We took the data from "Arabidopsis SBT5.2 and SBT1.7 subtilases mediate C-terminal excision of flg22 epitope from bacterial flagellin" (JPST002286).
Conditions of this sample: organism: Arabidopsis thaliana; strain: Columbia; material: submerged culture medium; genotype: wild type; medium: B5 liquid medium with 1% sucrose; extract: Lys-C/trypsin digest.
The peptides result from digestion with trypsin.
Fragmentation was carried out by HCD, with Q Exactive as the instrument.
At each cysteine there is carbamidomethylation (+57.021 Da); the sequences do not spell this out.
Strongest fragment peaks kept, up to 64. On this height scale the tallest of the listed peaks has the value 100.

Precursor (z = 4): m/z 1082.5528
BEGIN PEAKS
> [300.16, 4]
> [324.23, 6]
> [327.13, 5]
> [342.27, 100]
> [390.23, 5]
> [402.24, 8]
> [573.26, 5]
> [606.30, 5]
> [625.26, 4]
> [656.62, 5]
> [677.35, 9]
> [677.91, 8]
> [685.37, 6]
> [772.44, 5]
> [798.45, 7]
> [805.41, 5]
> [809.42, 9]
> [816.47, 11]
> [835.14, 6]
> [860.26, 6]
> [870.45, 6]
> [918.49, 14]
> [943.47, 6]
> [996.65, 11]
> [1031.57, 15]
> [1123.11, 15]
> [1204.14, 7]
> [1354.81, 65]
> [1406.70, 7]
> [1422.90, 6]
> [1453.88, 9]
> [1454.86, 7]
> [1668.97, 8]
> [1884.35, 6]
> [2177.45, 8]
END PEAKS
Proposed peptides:
#1 GQGLSFLLGDAENSQGAFQYFGLEESQVPLIIIQTADDKK [fairly high]
Modifications: none
Formula: C194H300N48O64
Theoretical neutral mass: 4326.1696 Da
Share of listed intensity explained: 45%
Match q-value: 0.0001
Observed mass: 4326.182 Da
Order not fixed by the main ion series: G1-L8, G9-Q19, Y20-E25, S26-Q27, P29-I31, T35-D37, D38-K40
Assigned peaks: internal GLE at 300.16 | internal PLI at 324.23 | y3 at 390.23 | b6-17 at 573.26 | y6 at 677.35 | y12(2+) at 677.91 | b7-18 at 685.37 | b8-18 at 798.45 | y7 at 805.41 | b8 at 816.47 | y8 at 918.49 | y9 at 1031.57 | y21(2+) at 1204.14 | y12 at 1354.81 | y13 at 1453.88 | y15 at 1668.97